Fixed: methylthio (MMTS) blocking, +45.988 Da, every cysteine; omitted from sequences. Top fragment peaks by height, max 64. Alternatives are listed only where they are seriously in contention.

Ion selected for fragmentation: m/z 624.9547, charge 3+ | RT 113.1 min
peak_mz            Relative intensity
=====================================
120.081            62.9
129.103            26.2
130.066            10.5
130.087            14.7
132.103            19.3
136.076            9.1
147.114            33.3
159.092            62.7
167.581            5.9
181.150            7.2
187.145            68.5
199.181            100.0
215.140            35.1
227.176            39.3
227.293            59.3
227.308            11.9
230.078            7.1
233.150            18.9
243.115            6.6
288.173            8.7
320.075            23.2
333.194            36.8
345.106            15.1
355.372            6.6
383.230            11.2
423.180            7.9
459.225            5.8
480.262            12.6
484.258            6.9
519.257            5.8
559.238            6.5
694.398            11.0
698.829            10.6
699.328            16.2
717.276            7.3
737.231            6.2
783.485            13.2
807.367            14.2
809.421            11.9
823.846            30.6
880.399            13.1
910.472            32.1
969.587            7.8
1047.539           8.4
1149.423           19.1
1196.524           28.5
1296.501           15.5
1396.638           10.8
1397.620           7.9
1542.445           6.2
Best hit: ILCTSLCHTDLTFWK
Est. probability: 0.99
PTMs: only the fixed ones
Precursor mass error: -1.1 ppm
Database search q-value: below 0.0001
Residues whose order the peaks leave open: C3-T4, S5-L6, L11-T12
Explained peaks: 199.181 (a2) | 187.145 (int(LT-CO)) | 120.081 (immonium F) | 159.092 (immonium W) | 227.176 (b2) | 333.194 (y2) | 215.140 (int(LT)) | 147.114 (y1) | 910.472 (y7) | 823.846 (y13++) | 1196.524 (y9) | 129.103 (y1-H2O) | 699.328 (y11++ isotope) | 130.087 (y1-NH3) | 880.399 (y14++) | 480.262 (y3) | 809.421 (y6) | 694.398 (y5) | 1396.638 (y11) | 698.829 (y11++) | 1047.539 (y8)

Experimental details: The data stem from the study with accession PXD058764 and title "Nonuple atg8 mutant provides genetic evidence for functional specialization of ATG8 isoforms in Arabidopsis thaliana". The sample was obtained from Arabidopsis thaliana. Proteins were subjected to digestion with trypsin. Data were collected with HCD fragmentation on Orbitrap Exploris 480.